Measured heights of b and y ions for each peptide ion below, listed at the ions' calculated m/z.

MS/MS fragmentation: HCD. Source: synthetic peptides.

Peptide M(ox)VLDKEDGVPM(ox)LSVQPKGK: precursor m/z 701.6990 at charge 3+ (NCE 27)
147.113 2 y1
204.134 3 y2
247.111 4 b2
360.195 2 b3
429.282 9 y4
452.708 3 b8^2
475.222 2 b4
502.242 2 b9^2
550.810 100 y10^2
557.341 2 y5
624.286 3 b11^2
656.409 4 y6
732.360 1 b6
743.441 8 y7
750.890 1 y14^2
814.937 2 y15^2
847.387 2 b7
856.525 8 y8
872.451 2 y16^2
904.408 6 b8
1003.477 32 b9
1100.613 11 y10

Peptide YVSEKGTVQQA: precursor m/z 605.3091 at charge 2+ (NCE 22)
218.114 56 y2
263.139 100 b2
346.172 21 y3
350.171 7 b3
445.241 4 y4
474.243 6 y9^2
479.214 4 b4
496.756 17 b9^2
523.777 2 y10^2
560.785 63 b10^2
603.310 6 y6
607.309 6 b5
664.330 1 b6
731.405 6 y7
765.378 6 b7
860.447 4 y8
864.446 24 b8
947.479 80 y9
992.505 44 b9
1046.548 2 y10

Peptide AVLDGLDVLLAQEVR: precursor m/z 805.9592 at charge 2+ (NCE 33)
171.113 74 b2
175.119 38 y1
274.187 18 y2
284.197 15 b3
399.224 17 b4
403.230 11 y3
456.245 17 b5
531.289 27 y4
569.329 10 b6
602.326 63 y5
684.356 16 b7
715.410 66 y6
783.425 9 b8
828.494 89 y7
927.562 44 y8
1042.589 100 y9
1155.673 19 y10
1212.695 55 y11
1327.722 53 y12
1440.806 23 y13

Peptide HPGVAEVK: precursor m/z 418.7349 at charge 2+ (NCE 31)
147.113 60 y1
235.119 84 b2
246.181 60 y2
350.205 35 y7^2
375.224 5 y3
391.209 6 b4
446.261 13 y4
462.246 13 b5
545.329 4 y5
591.289 29 b6
602.351 38 y6
690.357 9 b7
699.404 100 y7

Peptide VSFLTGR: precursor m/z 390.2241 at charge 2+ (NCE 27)
175.119 6 y1
187.108 28 b2
232.140 7 y2
297.174 5 y5^2
333.188 51 y3
446.272 59 y4
593.341 100 y5
680.373 95 y6